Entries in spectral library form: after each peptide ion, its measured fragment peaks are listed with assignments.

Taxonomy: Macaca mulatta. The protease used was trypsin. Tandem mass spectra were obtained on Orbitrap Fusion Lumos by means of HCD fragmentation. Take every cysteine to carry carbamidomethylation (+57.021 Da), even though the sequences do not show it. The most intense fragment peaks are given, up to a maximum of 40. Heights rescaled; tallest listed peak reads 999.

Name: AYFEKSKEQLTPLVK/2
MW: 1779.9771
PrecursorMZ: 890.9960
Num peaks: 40
147.1125 157 y(1)
178.2025 205
178.2230 244
183.1492 120 int(PL-CO)
207.1131 446 a(2)
211.1442 264 int(PL)
228.1704 107 y(2)-H2O
235.1094 389 b(2)
240.1350 202
246.1815 329 y(2)
277.1190 232 int(FE)
310.2140 146 int(PLV)
359.2677 102 y(3)
382.1774 325 b(3)
456.3198 999 y(4)
511.2220 160 b(4)
557.3696 215 y(5)
635.8901 123 y(11) 2+
670.4542 119 y(6)
700.4170 138 y(12) 2+
711.8666 123 b(12) 2+
726.3472 143 b(6)
763.3104 184
773.9478 278 y(13) 2+
798.5028 94 y(7)
854.4307 148 b(7)
873.3984 151
882.0032 102 prec-H2O 2+
882.4897 169 prec-NH3 2+
927.5512 266 y(8)
1055.6493 143 y(9)
1091.5717 120
1124.6821 163 y(10)-H2O
1142.6837 539 y(10)
1224.6307 213 b(10)
1270.7772 172 y(11)
1307.6561 172 b(11)-H2O
1325.6826 429 b(11)
1399.7939 166 y(12)
1400.8156 112
ID confidence: secure, 99%

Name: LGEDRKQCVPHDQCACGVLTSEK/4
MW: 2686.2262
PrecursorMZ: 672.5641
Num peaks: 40
168.0656 410
178.2176 218
186.0761 237
204.0868 999
290.0876 683
308.0995 149
363.1893 135 y(3)
366.1402 921
459.7368 119
464.2369 252 y(4)
512.5875 109
521.9166 189 b(13) 3+
544.9190 88
545.2601 177
565.9266 116
566.2631 177
568.6004 114
575.2616 166 b(14) 3+
575.5970 249 b(14) 3+ isotope
577.3203 408 y(5)
598.9382 101 b(15) 3+
640.9575 103
641.2830 133
718.3462 155 b(12) 2+
733.4090 539 y(7)
797.3718 86
801.3544 104 y(14) 2+
826.4027 86
840.3958 98
858.7207 426 y(22) 3+
862.3868 118 b(14) 2+
888.3831 135
893.4383 381 y(8)
897.9115 188 b(15) 2+
918.4713 480
964.4741 212 y(9)
1006.4292 171 b(17) 2+
1055.9818 91 b(18) 2+
1056.9585 96
1086.5388 93 b(9)
ID confidence: secure, 99%